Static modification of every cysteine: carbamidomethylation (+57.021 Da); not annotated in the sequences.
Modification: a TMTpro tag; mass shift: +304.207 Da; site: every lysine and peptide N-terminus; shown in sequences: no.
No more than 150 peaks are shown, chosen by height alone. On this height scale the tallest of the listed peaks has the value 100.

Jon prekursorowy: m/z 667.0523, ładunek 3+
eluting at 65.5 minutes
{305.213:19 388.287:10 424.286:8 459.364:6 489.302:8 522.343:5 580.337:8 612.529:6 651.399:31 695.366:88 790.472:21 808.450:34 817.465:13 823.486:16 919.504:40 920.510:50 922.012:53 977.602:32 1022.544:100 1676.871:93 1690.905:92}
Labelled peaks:
y3 +AEK	651.399
y6 +AVR	977.602
y6^2	489.302
b2 +FQ	580.337
b3 +D	695.366
b4 +L	808.450
b6 +VD	1022.544
y4-NH3	790.472
a1	424.286
intact tag	305.213
Best hit: FQDLVDAVRAEK, 90%
Mass error: -2.2 ppm | Matched intensity: 48% | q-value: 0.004 | From protein: Thrombospondin-1 (THBS1, P07996) | Location: 75-86

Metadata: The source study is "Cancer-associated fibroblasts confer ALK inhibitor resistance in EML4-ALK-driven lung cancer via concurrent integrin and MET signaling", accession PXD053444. The sample was prepared from Homo sapiens. The study asks how cancer-associated fibroblasts make EML4-ALK-driven non-small cell lung cancer cells resistant to ALK kinase inhibitors. Cell-type-specific labelling with amino acid precursors (CTAP) was combined with TMTpro 16-plex expression proteomics to compare cancer cells in monoculture and in coculture with fibroblasts, treated with vehicle (DMSO) or an ALK inhibitor, with 4 replicates each. All runs here are high-pH fractions of one multiplexed pool. Sample details: run type: fraction series; extract: whole proteome (no phospho-enrichment); tmt channels: vehicle (DMSO) or ALK inhibitor (AL1), monoculture or coculture with fibroblasts, 4 replicates each; fraction: 20. The proteins were cleaved with trypsin. Spectra were acquired on Q Exactive.